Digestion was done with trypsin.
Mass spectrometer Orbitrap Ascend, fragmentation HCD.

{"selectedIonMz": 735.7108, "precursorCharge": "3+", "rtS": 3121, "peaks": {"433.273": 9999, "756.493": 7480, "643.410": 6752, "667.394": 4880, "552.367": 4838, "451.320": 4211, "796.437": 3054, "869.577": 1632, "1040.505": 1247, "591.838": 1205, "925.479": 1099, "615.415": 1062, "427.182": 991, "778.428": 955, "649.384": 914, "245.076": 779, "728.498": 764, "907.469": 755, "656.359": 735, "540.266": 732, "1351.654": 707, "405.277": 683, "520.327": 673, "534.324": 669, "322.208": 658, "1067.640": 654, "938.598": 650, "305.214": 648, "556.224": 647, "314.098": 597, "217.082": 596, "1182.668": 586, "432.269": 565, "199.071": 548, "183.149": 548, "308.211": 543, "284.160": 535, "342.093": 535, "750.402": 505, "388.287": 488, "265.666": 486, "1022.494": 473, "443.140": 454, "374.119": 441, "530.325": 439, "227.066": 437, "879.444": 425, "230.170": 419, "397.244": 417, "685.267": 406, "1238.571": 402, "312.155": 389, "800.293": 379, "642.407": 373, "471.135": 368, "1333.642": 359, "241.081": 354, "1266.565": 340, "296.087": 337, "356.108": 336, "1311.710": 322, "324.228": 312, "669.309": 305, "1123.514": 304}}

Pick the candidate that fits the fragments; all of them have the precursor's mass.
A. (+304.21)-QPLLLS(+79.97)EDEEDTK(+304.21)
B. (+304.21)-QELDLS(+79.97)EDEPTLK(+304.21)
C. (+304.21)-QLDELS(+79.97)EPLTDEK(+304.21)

A.

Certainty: 0.99
Annotated peaks: 451.320: y1, 552.367: y2, 667.394: y3, 796.437: y4, 925.479: y5, 1040.505: y6, 433.273: b1, 530.325: b2, 643.410: b3, 756.493: b4, 869.577: b5, 649.384: y3-H2O, 778.428: y4-H2O, 907.469: y5-H2O, 1022.494: y6-H2O, 1238.571: y8-H3PO4, 1351.654: y9-H3PO4, 938.598: b6-H3PO4, 1067.640: b7-H3PO4, 1182.668: b8-H3PO4, 1311.710: b9-H3PO4, 405.277: a1, 615.415: a3, 728.498: a4, 199.071: internal-DT-H2O, 217.082: internal-DT, 227.066: internal-ED-H2O, 245.076: internal-ED, 324.228: internal-PLL, 356.108: internal-EDE-H2O, 374.119: internal-EDE, 305.214: whole tag